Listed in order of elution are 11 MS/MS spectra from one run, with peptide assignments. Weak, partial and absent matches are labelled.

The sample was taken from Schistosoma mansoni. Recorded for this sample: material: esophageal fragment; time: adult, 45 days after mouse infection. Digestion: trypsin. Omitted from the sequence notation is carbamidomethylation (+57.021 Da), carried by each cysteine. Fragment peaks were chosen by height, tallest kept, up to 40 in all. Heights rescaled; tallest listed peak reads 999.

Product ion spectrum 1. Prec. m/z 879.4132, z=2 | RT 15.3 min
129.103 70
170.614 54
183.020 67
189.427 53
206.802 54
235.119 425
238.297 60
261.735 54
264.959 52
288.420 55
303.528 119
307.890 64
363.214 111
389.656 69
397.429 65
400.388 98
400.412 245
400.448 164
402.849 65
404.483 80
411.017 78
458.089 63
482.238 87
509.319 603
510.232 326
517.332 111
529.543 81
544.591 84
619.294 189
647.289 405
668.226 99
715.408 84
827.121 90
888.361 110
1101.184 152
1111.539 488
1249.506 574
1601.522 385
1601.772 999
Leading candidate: DSGLHHPSDSTDPHKK (confidence 60%)
Labelled peaks:
ion	m/z
y4	509.319
y10	1111.539
b5	510.232
b6	647.289
b12	1249.506
y1-H2O	129.103
a5	482.238
a6	619.294
internal PHK	363.214

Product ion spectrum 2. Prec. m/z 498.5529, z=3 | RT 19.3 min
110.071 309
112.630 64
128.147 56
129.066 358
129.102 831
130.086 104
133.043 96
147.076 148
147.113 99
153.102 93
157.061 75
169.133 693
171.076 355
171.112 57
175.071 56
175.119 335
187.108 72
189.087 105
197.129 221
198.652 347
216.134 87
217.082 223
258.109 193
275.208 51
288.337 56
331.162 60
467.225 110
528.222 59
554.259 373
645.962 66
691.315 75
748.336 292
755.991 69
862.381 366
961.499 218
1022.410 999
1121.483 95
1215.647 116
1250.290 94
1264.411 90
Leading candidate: SSTPVCNGHSYER (confidence 99%)
Labelled peaks:
ion	m/z
y1	175.119
y3	467.225
y4	554.259
y5	691.315
y6	748.336
y7	862.381
y8	1022.410
y9	1121.483
b2	175.071
b2-H2O	157.061
b3-H2O	258.109
a2	147.076
internal PV-CO	169.133
internal ST-H2O	171.076
internal ST	189.087
internal PV	197.129
internal PVCNG	528.222
Imm-H	110.071
Imm-C(cam)	133.043

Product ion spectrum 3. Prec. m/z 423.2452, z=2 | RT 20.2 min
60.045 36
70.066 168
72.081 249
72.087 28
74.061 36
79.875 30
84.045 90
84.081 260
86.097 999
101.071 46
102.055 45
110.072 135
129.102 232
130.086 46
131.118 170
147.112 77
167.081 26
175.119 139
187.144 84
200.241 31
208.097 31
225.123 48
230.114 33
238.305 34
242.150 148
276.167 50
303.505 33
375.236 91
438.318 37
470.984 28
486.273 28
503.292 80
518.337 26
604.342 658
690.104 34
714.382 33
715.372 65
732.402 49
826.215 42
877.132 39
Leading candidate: LQTQVTR (confidence 99%)
Labelled peaks:
ion	m/z
y1	175.119
y2	276.167
y3	375.236
y4	503.292
y5	604.342
y6	732.402
b2	242.150
y6-NH3	715.372
b2-NH3	225.123
internal QT	230.114
Imm-V	72.081
Imm-T	74.061
Imm-Q-NH3	84.045
Imm-L/I	86.097
Imm-Q	101.071

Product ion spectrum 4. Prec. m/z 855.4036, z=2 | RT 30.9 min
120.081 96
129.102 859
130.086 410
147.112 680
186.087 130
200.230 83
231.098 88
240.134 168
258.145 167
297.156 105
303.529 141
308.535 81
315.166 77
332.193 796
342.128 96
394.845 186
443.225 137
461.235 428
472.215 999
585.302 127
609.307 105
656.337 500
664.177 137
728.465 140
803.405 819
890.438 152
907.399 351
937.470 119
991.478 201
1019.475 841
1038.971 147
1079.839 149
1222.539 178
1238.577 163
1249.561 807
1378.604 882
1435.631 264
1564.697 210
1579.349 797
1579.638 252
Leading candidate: AREDIAFSETEEGQK (confidence 99%)
Labelled peaks:
ion	m/z
y1	147.112
y3	332.193
y4	461.235
y8	907.399
y11	1238.577
b4	472.215
b5	585.302
b6	656.337
b7	803.405
b8	890.438
b9	1019.475
b11	1249.561
b12	1378.604
b13	1435.631
y1-H2O	129.102
y1-NH3	130.086
y2-NH3	258.145
y3-NH3	315.166
y4-H2O	443.225
a9	991.478
internal GQ	186.087
internal ET	231.098
Imm-F	120.081

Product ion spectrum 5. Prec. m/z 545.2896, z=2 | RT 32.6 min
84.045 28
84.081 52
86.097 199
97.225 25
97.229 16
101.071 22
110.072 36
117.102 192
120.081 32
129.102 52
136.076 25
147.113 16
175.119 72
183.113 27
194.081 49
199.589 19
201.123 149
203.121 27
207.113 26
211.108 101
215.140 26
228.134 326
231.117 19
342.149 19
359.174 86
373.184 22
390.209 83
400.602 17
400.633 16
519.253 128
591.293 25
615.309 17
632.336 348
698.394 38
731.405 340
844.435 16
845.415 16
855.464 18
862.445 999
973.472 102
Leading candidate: VQMVIEQSR (confidence 99%)
Labelled peaks:
ion	m/z
y1	175.119
y3	390.209
y4	519.253
y5	632.336
y6	731.405
y7	862.445
b2	228.134
b3	359.174
y3-NH3	373.184
y5-NH3	615.309
y7-H2O	844.435
y7-NH3	845.415
y8-NH3	973.472
b2-NH3	211.108
b3-NH3	342.149
internal MV-CO	203.121
internal MV	231.117
Imm-E-H2O	84.045
Imm-L/I	86.097
Imm-Q	101.071

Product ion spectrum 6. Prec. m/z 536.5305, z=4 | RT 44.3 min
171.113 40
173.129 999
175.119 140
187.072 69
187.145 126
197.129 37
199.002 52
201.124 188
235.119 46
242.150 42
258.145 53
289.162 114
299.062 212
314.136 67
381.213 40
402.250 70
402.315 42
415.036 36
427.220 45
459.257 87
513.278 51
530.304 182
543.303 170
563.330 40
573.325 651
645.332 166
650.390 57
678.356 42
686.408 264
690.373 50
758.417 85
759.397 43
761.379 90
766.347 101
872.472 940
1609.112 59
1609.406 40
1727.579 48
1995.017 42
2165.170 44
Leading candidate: ASHNEVQHLQLQLDQLNR (confidence 90%)
Labelled peaks:
ion	m/z
y1	175.119
y2	289.162
y3	402.250
y4	530.304
y5	645.332
y6	758.417
b7	766.347
y4-NH3	513.278

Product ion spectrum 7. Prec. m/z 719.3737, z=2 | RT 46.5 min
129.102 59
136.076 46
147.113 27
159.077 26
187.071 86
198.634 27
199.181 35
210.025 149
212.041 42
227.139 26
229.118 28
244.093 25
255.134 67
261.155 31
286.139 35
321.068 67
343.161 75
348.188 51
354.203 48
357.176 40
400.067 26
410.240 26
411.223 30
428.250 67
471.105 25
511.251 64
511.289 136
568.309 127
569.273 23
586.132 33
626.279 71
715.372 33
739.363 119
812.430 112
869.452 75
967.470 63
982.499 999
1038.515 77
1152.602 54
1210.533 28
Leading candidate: GEVIHEGMIPIDK (confidence 50%)
Labelled peaks:
ion	m/z
y1	147.113
y10	1152.602
b2	187.071
b3	286.139
y1-H2O	129.102
y9-H2O(2+)	511.251
a2	159.077

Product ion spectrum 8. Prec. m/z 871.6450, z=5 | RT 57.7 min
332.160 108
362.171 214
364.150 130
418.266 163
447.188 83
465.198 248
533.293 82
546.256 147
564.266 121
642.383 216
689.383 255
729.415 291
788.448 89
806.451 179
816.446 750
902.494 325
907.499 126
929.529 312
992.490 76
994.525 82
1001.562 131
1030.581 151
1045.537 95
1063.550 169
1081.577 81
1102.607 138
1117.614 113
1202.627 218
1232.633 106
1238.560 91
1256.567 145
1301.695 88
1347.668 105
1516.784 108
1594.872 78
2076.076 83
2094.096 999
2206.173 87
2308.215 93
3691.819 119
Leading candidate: TTFDVVTQSGTVHCAQSVQTIPEERPVFHTVNVGVDLTGK (confidence 90%)
Labelled peaks:
ion	m/z
y4	418.266
y5	533.293
y7	689.383
y8	788.448
y9	902.494
y10	1001.562
y11	1102.607
y19	2094.096
y21	2308.215
y34	3691.819
b4	465.198
b5	564.266
y19-H2O	2076.076
b3-H2O	332.160
b4-H2O	447.188
b5-H2O	546.256
internal FDV	362.171
internal TFD	364.150
Further peaks fit a co-eluting peptide: SVLHQQLTSSWDDSTLSSPVEGLK/3 at m/z 872.11, with y6 642.383, y7 729.415, b7 806.451, y8 816.446, b8 907.499, y9 929.529, b9 994.525, y10 1030.581, y11 1117.614, y12 1232.633, y13 1347.668

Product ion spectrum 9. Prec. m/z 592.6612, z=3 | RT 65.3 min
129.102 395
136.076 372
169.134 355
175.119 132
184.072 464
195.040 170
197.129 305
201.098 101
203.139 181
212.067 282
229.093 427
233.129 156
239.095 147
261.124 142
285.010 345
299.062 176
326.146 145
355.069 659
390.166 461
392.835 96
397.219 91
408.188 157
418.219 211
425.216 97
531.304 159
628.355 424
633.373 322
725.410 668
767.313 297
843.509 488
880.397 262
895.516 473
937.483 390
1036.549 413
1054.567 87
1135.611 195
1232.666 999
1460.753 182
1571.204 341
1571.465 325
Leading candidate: NNPVVTVHPLPYELIA (confidence 90%)
Labelled peaks:
ion	m/z
y2	203.139
b2	229.093
b3	326.146
b4	425.216
b13	1460.753
b2-NH3	212.067
b4-NH3	408.188
b10-NH3	1054.567
a2	201.098
a4	397.219
Imm-Y	136.076
Further peaks fit a co-eluting peptide: M[Oxidation]YRNEGLVGFYKGLPPLWGR/4 at m/z 593.06, with y1 175.119, y3 418.219, y4 531.304, y5 628.355, y6 725.410, b6 767.313, b7 880.397, y8 895.516

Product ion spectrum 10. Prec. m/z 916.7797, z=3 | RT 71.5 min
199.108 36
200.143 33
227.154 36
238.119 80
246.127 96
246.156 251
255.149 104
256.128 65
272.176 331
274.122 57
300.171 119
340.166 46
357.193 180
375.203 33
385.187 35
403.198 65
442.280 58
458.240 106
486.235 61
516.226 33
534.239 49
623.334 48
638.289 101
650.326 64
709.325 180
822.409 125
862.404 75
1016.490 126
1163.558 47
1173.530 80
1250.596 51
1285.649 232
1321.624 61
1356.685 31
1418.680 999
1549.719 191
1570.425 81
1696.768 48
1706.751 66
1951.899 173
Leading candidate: WIGIEPTPGTFMPASFGHLAGGYDAR (confidence 99%)
Labelled peaks:
ion	m/z
y2	246.156
y6	638.289
y7	709.325
y8	822.409
y10	1016.490
y11	1163.558
y12	1250.596
y13	1321.624
y14	1418.680
y15	1549.719
y19	1951.899
b2	300.171
b3	357.193
y8-NH3(2+)	403.198
a2	272.176
internal PT	199.108
internal TPG-H2O	238.119
internal TPG	256.128
internal PGTFM	534.239
Further peaks fit a co-eluting peptide: YSILAPNVIPDGFVDGR/2 at m/z 916.98, with y6 650.326, y8 862.404, y12 1285.649, y13 1356.685

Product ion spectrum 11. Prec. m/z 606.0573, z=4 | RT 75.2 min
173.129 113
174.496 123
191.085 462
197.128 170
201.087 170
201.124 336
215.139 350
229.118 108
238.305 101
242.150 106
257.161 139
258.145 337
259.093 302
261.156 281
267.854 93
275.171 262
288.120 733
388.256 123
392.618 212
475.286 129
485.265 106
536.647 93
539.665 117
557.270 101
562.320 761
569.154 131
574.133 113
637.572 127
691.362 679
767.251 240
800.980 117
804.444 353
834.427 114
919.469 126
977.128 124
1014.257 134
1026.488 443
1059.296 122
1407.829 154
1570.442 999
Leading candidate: MSAEIEELKKDVEDLESSLQK (confidence 90%)
Labelled peaks:
ion	m/z
y2	275.171
y3	388.256
y4	475.286
y5	562.320
y6	691.362
y7	804.444
y8	919.469
y2-H2O	257.161
y2-NH3	258.145
a2	191.085
internal SAE	288.120